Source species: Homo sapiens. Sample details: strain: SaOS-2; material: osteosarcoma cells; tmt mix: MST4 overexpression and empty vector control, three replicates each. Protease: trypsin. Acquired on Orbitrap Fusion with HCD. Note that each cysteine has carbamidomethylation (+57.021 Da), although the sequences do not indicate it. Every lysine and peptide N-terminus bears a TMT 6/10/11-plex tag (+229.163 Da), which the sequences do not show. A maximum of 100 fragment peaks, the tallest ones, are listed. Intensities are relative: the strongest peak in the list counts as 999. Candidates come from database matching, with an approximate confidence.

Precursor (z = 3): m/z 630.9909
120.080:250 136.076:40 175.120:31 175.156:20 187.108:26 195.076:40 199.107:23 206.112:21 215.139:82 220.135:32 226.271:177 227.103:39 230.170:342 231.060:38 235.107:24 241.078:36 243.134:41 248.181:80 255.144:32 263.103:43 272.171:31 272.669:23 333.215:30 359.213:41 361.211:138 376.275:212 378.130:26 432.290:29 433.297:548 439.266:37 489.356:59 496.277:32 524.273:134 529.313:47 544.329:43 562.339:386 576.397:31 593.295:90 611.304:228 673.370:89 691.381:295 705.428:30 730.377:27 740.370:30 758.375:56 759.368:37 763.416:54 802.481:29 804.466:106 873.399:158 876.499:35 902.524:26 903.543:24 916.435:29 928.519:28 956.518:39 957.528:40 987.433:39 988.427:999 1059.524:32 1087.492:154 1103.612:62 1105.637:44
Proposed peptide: MYSFDDVLEEGK
Assignment confidence: firm
Matched intensity: 77% | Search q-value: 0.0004 | Protein match: LIM domain only protein 7 (LMO7, Q8WWI1) | Protein's organism: Homo sapiens | Observed mass: 1889.951 Da | Order not fixed by the main ion series: none
Peak annotations:
imm(F)	120.08
imm(Y)	136.08
LE-CO internal	215.14
cleaved tag	230.17
DD internal	231.06
SF internal	235.11
LE internal	243.13
FD internal	263.10
y3-H2O++	272.67
a1+	333.22
b1+	361.21
y1+	376.28
FDD internal	378.13
y2+	433.30
a2+	496.28
b2+	524.27
y3-H2O+	544.33
y3+	562.34
b3-H2O+	593.30
b3+	611.30
y4-H2O+	673.37
y4+	691.38
a4+	730.38
b4-H2O+	740.37
b4+	758.38
y5+	804.47
b5+	873.40
b6+	988.43
b7+	1087.49